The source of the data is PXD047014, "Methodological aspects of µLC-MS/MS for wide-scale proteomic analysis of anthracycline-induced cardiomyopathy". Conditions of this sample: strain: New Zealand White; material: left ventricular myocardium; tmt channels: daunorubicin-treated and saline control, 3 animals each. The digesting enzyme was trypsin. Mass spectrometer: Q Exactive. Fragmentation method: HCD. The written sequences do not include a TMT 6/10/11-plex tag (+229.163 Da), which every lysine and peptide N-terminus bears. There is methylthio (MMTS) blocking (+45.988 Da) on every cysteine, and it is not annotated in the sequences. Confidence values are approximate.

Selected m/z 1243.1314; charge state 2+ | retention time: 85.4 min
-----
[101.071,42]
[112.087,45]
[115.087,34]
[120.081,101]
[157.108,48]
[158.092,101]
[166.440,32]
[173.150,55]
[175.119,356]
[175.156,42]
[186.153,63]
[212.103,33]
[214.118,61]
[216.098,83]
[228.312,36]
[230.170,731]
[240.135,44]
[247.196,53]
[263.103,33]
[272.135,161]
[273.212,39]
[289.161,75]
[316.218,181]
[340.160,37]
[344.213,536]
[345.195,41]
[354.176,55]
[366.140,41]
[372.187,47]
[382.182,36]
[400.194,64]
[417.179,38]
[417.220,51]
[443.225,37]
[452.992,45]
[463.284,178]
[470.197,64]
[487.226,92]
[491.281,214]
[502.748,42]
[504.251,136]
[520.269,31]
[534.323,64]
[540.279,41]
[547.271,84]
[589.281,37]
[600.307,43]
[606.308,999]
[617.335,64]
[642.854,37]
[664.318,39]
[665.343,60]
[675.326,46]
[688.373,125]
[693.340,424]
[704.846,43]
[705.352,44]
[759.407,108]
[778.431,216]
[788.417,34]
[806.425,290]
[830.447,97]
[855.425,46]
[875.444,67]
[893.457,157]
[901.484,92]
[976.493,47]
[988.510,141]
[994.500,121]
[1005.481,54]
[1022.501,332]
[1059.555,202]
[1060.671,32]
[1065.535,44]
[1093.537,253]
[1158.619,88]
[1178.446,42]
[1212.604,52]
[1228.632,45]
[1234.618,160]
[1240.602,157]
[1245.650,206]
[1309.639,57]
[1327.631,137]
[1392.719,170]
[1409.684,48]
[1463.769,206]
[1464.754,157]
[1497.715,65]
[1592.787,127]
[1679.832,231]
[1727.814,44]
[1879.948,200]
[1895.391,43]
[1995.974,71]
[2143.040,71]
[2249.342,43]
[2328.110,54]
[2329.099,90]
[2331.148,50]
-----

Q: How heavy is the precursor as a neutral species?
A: Applying (m/z − 1.00728) × 2 yields 2484.248 Da.

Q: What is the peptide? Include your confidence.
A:
1. NFDSLSEAFSVASAAAALSQNR (99%)

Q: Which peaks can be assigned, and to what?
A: 101.07 is immonium Q | 112.09 is immonium R-NH3 | 120.08 is immonium F | 157.11 is y1-H2O+ | 158.09 is y1-NH3+ | 175.12 is y1+ | 214.12 is int. AAA | 216.10 is int. SQ | 230.17 is whole tag | 263.10 is int. FD | 272.14 is y2-NH3+ | 289.16 is y2+ | 316.22 is a1+ | 344.21 is b1+ | 400.19 is y3-NH3+ | 417.22 is y3+ | 443.23 is int. LSQN | 463.28 is a2+ | 487.23 is y4-NH3+ | 491.28 is b2+ | 504.25 is y4+ | 589.28 is b3-NH3+ | 600.31 is y5-NH3+ | 606.31 is b3+ | 617.34 is y5+ | 665.34 is a4+ | 675.33 is b4-H2O+ | 688.37 is y6+ | 693.34 is b4+ | 759.41 is y7+ | 778.43 is a5+ | 788.42 is b5-H2O+ | 806.43 is b5+ | 830.45 is y8+ | 875.44 is b6-H2O+ | 893.46 is b6+ | 901.48 is y9+ | 988.51 is y10+ | 994.50 is a7+ | 1005.48 is b7-NH3+ | 1022.50 is b7+ | 1059.56 is y11+ | 1065.54 is a8+ | 1093.54 is b8+ | 1158.62 is y12+ | 1212.60 is a9+ | 1228.63 is y13-NH3+ | 1234.62 is precursor-NH3++ | 1240.60 is b9+ | 1245.65 is y13+ | 1327.63 is b10+ | 1392.72 is y14+ | 1409.68 is b11-NH3+ | 1463.77 is y15+ | 1592.79 is y16+ | 1679.83 is y17+ | 1879.95 is y19+

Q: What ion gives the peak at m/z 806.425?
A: The m/z 806.425 peak is b5+, meaning the first 5 residues (NFDSL), charge 1+.

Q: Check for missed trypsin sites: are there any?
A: Missed sites: 0.

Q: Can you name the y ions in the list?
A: y1, y2, y3, y4, y5, y6, y7, y8, y9, y10, y11, y12, y13, y14, y15, y16, y17 and y19.